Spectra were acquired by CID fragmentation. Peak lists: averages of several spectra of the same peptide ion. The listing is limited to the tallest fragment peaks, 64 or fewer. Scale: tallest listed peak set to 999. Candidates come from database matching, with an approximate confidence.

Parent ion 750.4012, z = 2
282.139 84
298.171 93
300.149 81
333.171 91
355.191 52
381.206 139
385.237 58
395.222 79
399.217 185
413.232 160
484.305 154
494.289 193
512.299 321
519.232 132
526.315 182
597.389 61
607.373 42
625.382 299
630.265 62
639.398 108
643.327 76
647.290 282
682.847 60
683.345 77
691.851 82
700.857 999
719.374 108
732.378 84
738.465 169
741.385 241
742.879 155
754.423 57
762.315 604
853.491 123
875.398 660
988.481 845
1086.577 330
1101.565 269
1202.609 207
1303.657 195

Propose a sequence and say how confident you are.
VPTTILIDQGEADK (prob. 0.99)

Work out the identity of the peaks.
700.857  y13 2+
988.481  y9
875.398  y8
762.315  y7
512.299  b5
625.382  b6
647.290  y6
1101.565  y10
741.385  prec-H2O 2+
1202.609  y11
1303.657  y12
494.289  b5-H2O
399.217  b4
526.315  internal PTTIL
738.465  b7
413.232  internal PTTI
484.305  a5
381.206  b4-H2O
519.232  y5
853.491  b8
639.398  internal PTTILI
298.171  b3
333.171  y3
282.139  internal PTT-H2O
691.851  y13-H2O 2+
300.149  internal PTT
643.327  y12-H2O 2+
630.265  y6-NH3
597.389  a6
607.373  b6-H2O

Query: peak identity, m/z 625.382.
The ion observed at m/z 625.382 is b6. It represents the first 6 residues (VPTTIL), charge 1+.

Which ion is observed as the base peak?
Ion y13 2+ is the peak at m/z 700.857: the last 13 residues (PTTILIDQGEADK), charge 2+.

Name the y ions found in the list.
y3, y5, y6, y7, y8, y9, y10, y11, y12 and y13.

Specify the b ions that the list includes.
b3, b4, b5, b6, b7 and b8.